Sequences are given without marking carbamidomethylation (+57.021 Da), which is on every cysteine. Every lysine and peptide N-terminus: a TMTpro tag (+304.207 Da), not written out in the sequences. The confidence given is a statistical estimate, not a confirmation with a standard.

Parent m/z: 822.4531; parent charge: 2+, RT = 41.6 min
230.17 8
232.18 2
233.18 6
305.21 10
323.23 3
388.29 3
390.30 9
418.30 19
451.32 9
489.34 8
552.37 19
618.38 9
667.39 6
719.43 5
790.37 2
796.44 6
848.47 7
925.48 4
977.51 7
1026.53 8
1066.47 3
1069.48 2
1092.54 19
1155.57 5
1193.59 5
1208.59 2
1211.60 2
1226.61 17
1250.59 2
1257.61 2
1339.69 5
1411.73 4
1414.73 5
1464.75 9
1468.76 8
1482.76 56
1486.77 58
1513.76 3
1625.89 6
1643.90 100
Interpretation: IAETEEDTK
How sure: 99%
Alternative assignments: none in contention
Formula: C58[13C]14H120N12[15N]4O26; Calculated mass: 1642.8911 Da; Backbone bonds with an ion: 8 of 8; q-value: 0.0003; Protein match: FERM and PDZ domain-containing protein 4 (Frmpd4, A0A8I6ALA6); Location: 1052-1060; Organism: Rattus norvegicus; Observed mass: 1642.892 Da; Residues whose order the peaks leave open: none
Explained peaks: 1643.90 (p); 1092.54 (b7); 552.37 (y2); 418.30 (b1); 1226.61 (y8); 305.21 (intact tag); 618.38 (b3); 451.32 (y1); 390.30 (a1); 1026.53 (y6); 489.34 (b2); 848.47 (b5); 977.51 (b6); 796.44 (y4); 667.39 (y3); 1155.57 (y7); 719.43 (b4); 1193.59 (b8); 925.48 (y5); 1208.59 (y8-H2O)

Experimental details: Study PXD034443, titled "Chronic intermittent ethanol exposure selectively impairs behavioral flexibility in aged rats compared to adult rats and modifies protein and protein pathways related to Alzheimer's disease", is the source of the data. Sample: Rattus norvegicus. The sample: material: hippocampus; time: aged (70 weeks old at start); tmt mix: ethanol gavage and water gavage rats; fraction: 13. Digested with trypsin. The instrument in this experiment was Q Exactive HF.